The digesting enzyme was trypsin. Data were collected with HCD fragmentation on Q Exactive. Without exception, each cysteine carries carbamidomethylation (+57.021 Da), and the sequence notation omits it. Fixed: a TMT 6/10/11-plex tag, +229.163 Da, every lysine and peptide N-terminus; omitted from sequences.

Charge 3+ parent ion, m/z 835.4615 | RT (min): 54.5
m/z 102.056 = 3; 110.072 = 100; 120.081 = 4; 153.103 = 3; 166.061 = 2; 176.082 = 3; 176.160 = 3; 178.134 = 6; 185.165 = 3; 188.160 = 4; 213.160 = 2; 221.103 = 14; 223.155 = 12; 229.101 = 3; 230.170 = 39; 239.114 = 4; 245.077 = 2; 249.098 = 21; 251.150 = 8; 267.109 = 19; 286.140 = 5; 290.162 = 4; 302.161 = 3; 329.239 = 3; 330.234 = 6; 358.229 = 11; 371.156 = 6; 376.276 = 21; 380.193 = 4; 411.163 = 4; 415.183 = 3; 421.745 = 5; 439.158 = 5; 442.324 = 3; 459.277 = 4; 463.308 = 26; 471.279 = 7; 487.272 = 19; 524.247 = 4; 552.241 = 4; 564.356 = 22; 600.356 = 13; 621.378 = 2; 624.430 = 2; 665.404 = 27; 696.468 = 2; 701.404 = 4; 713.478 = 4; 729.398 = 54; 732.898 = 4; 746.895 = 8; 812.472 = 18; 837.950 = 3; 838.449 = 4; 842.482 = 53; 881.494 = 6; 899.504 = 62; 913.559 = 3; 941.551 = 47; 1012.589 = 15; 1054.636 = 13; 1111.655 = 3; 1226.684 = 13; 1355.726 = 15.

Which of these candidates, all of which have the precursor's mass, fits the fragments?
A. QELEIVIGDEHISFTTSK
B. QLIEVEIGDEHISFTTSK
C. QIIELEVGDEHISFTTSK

The answer is A, QELEIVIGDEHISFTTSK. Number of matched b and y ions: 18 for A, 14 for B and 13 for C.

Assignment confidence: 99%
Peak labels:
immonium E	102.056
immonium H	110.072
immonium F	120.081
internal-IV-CO	185.165
internal-IV	213.160
y2-H2O^2	223.155
intact tag	230.170
internal-EH-CO	239.114
internal-DE	245.077
internal-EH-H2O	249.098
internal-HI	251.150
internal-EH	267.109
internal-IGD	286.140
a1	330.234
b1	358.229
y1	376.276
internal-EHI	380.193
internal-IGDE	415.183
internal-GDEH	439.158
a2	459.277
y2	463.308
b2	487.272
y3	564.356
b3	600.356
y4	665.404
a4	701.404
b4	729.398
b11^2	746.895
y5	812.472
b13-H2O^2	837.950
b13-H2O^2 isotope	838.449
b5	842.482
y6-H2O	881.494
y6	899.504
a6	913.559
b6	941.551
y7	1012.589
b7	1054.636
b8	1111.655
b9	1226.684
b10	1355.726